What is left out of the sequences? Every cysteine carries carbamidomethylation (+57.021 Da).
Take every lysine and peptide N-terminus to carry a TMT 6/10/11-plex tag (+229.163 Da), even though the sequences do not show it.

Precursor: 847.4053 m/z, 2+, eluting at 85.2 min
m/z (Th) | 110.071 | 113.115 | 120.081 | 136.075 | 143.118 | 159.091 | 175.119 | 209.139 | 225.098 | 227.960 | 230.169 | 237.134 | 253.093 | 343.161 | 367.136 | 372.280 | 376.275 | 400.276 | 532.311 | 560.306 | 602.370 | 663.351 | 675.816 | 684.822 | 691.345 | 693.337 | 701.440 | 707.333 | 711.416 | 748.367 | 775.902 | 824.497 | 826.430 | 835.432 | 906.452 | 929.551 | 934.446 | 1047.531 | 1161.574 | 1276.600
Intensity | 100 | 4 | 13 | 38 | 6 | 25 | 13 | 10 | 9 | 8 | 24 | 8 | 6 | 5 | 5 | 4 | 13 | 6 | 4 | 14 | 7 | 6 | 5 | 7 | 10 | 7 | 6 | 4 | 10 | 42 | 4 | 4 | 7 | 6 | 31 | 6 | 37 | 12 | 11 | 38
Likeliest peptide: GLCMGWLNDHVY
Est. probability: 0.99
Lower-ranked matches: n/a
Calculated mass: 1692.7955 Da
Matched intensity: 78%
Bond coverage: 9 of 11
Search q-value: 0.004
From protein: Serine/threonine-protein phosphatase PP2A 65 kDa regulatory subunit (Pp2A-29B, P36179)
Organism: Drosophila melanogaster
Precursor neutral mass: 1692.796 Da
Identified fragments: 110.071 imm(H), 748.367 b5, 1276.600 b9, 136.075 imm(Y), 934.446 b6, 906.452 a6, 159.091 imm(W), 230.169 whole tag, 560.306 b3, 1047.531 b7, 1161.574 b8, 209.139 HV-CO internal, 691.345 b4, 225.098 DH-CO internal, 237.134 HV internal, 663.351 a4, 253.093 DH internal, 400.276 b2, 367.136 NDH internal, 343.161 LND internal, 372.280 a2, 707.333 b10++, 532.311 a3

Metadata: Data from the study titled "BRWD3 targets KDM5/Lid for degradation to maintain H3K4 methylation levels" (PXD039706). In terms of species, the sample is from Drosophila melanogaster. Enzyme used for proteolysis: trypsin. Spectra from Orbitrap Fusion, fragmentation method HCD.